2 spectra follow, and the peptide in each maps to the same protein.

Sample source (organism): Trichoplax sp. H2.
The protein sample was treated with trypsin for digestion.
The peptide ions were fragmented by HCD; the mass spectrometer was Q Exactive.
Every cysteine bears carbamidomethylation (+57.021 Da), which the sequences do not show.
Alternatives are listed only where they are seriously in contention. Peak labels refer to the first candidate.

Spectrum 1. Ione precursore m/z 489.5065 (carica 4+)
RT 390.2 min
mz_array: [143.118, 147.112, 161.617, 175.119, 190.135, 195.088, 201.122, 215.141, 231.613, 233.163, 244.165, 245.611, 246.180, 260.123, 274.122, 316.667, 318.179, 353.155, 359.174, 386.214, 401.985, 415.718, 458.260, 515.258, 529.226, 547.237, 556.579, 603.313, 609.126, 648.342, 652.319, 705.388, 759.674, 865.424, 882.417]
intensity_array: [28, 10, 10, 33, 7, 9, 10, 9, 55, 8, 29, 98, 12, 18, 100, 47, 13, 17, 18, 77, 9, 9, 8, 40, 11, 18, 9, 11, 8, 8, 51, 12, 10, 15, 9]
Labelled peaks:
  175.119 y1+
  195.088 b2+
  245.611 b5++
  274.122 b6++
  318.179 internal GIF
  353.155 b4+
  359.174 b8++
  386.214 y4+
  415.718 b9++
  515.258 y5+
  529.226 b6-H2O+
  547.237 b6+
  648.342 y12++
  652.319 y6+
  865.424 y8+
ID: HGTGHGIGIFLNVHEGPGR
Probability: 0.99

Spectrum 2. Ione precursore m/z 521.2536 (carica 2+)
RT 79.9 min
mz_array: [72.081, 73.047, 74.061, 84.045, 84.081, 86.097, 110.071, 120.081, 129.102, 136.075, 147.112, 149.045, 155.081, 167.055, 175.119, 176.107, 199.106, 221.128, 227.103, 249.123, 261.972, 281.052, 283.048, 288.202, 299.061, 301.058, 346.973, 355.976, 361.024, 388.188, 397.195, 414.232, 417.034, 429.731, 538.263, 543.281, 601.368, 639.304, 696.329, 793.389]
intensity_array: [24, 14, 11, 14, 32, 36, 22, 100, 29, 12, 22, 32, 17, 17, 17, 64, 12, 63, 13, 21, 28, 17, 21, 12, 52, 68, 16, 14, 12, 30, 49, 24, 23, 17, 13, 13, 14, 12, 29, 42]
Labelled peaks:
  74.061 imm(T)
  84.045 imm(E-H2O)
  120.081 imm(F)
  136.075 imm(Y)
  175.119 y1+
  221.128 a2+
  249.123 b2+
  388.188 y7-H2O++
  397.195 y7++
  538.263 y4+
  639.304 y5+
  696.329 y6+
  793.389 y7+
ID: FTPGTAYER
Probability: 0.99

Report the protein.
Xaa-Pro aminopeptidase 1 (TRIADDRAFT_64367, B3SBN7, Trichoplax adhaerens).

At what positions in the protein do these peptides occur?
FTPGTAYER (462-470), HGTGHGIGIFLNVHEGPGR (514-532).

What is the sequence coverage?
They cover 28 of 690 residues (4%).